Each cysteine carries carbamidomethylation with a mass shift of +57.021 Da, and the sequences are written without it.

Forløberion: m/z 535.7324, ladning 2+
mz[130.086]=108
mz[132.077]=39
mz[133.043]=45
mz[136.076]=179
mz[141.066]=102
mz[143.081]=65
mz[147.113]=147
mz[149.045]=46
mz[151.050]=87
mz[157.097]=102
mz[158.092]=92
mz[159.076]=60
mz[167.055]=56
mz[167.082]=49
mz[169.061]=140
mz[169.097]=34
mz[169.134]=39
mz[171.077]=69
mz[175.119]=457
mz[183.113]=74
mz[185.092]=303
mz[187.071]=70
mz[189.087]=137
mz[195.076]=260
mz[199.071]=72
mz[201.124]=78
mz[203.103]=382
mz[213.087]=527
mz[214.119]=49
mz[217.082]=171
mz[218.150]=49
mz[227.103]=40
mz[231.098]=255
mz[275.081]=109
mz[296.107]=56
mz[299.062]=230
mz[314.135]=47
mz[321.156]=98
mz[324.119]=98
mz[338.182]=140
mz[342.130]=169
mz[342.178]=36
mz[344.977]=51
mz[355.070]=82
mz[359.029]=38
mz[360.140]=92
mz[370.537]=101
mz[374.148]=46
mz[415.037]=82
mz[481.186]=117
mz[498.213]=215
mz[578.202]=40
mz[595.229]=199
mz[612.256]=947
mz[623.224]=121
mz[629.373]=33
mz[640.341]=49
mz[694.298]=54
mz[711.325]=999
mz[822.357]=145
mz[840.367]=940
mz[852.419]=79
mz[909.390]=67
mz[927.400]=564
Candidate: (+42.01)-TSEVNCYR (secure, 99%)
PTMs: acetylation on the N-terminus
Molecular formula: C43H67N13O17S
Mass error: +0.4 ppm
Explained intensity: 70%
Neutral mass: 1069.450 Da
Order not fixed by the main ion series: none
Annotation: 175.12 y1 | 338.18 y2 | 498.21 y3 | 612.26 y4 | 711.33 y5 | 840.37 y6 | 927.40 y7 | 231.10 b2 | 360.14 b3 | 158.09 y1-NH3 | 321.16 y2-NH3 | 481.19 y3-NH3 | 595.23 y4-NH3 | 694.30 y5-NH3 | 822.36 y6-H2O | 909.39 y7-H2O | 213.09 b2-H2O | 342.13 b3-H2O | 203.10 a2 | 189.09 int(SE-CO) | 199.07 int(SE-H2O) | 214.12 int(VN) | 217.08 int(SE) | 275.08 int(NC) | 374.15 int(VNC) | 133.04 imm. C(cam) | 136.08 imm. Y

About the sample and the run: Derived from Homo sapiens. Proteins were proteolysed with trypsin. Fragment ions were generated by HCD.